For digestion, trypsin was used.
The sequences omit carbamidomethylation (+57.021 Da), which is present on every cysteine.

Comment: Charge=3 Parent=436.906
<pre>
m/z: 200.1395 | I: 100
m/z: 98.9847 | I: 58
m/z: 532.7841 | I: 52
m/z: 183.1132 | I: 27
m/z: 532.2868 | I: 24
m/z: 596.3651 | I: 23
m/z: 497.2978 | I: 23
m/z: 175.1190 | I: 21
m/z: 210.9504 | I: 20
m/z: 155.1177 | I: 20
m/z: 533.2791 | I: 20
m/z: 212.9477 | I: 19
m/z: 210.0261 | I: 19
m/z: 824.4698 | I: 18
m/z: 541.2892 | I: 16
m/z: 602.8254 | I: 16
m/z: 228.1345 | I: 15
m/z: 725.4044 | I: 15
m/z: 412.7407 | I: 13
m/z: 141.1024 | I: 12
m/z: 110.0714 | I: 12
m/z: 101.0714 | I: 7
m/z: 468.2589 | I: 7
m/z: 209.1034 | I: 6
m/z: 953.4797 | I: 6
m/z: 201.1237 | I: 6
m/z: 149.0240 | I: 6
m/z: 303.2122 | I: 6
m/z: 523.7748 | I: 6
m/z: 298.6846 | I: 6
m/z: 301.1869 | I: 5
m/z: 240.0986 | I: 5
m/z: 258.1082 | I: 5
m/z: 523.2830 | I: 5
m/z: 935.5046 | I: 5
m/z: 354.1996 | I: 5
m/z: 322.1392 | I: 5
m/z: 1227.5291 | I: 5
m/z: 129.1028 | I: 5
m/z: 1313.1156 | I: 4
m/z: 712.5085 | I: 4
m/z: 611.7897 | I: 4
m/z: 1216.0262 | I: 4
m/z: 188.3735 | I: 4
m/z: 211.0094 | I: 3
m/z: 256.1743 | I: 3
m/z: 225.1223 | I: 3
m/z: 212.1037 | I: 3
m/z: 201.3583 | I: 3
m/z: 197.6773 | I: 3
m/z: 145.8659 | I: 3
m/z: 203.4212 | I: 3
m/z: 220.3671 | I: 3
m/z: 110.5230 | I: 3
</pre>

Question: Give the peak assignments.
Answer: 175.12 y1; 303.21 y2; 497.30 y4; 596.37 y5; 298.68 y5(2+); 725.40 y6; 824.47 y7; 412.74 y7(2+); 541.29 y9(2+); 228.13 b2; 354.20 y6-H2O(2+); 935.50 y8-H2O; 468.26 y8-H2O(2+); 532.29 y9-H2O(2+); 532.78 y9-NH3(2+); 200.14 a2; 240.10 internal-QE-H2O; 258.11 internal-QE; 101.07 Q immonium; 110.07 H immonium

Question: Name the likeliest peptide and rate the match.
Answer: NIQEVEVGHKR
Posterior probability: 99%

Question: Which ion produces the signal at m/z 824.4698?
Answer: At m/z 824.4698 the ion is y7, which denotes the last 7 residues (VEVGHKR), charge 1+.

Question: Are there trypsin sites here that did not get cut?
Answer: Total missed: 1 (after K10).

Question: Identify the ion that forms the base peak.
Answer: That peak, m/z 200.1395, is a2: the first 2 residues (NI), charge 1+, minus CO.

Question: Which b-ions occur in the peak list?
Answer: b2.